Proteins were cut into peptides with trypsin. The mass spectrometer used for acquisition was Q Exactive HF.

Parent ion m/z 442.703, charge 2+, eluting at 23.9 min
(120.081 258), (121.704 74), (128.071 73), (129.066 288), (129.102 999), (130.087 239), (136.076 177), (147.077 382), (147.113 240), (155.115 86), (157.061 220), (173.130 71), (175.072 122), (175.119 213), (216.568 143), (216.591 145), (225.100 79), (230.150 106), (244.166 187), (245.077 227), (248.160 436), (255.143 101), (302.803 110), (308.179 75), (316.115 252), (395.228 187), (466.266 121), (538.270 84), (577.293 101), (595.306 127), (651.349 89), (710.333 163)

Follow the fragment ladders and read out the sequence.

The precursor at m/z 442.703, charge 2+, has a neutral mass of 883.391 Da.

Beginning at water plus a proton (19.018), read the y ions from the C-terminus:
y1 147.113: +128.095 = K
y2 248.160: +101.047 = T
y3 395.228: +147.068 = F
y4 466.266: +71.038 = A
y5 595.306: +129.040 = E
y6 710.333: +115.027 = D
Last y ion to whole peptide (MH+): 174.07 = a gap, perhaps A + C, or S + S

Result: {174.07}DEAFTK, incomplete where a mass is shown.

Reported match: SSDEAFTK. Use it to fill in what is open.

SS weighs 174.064, for the gap of 174.07.
Its calculated mass is 883.392 Da, and the precursor gives 883.391.

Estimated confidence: 0.99
Identified fragments:
  120.08 immonium F
  129.10 y1-H2O
  130.09 y1-NH3
  147.08 a2
  147.11 y1
  157.06 b2-H2O
  175.07 b2
  230.15 y2-H2O
  245.08 internal DE
  248.16 y2
  316.12 internal DEA
  395.23 y3
  466.27 y4
  577.29 y5-H2O
  595.31 y5
  710.33 y6